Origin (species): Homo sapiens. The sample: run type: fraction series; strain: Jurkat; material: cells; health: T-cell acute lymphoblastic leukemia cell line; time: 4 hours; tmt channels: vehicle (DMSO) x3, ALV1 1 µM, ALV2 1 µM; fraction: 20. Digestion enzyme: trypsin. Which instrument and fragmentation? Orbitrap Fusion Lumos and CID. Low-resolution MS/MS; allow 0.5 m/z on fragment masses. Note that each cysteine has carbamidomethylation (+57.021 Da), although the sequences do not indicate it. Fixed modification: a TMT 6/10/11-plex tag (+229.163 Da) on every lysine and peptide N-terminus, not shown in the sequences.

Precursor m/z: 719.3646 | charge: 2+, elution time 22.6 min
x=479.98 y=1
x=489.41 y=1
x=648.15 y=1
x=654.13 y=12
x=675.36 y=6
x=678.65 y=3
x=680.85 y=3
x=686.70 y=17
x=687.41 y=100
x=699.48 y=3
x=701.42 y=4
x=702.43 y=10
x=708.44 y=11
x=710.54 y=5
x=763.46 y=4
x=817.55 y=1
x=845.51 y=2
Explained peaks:
763.46 → y7
845.51 → b6
710.54 → prec-H2O^2
Likeliest peptide: NSEDAVM(+15.99)TAVR (prob. 60%)
Precursor neutral mass: 1436.715 Da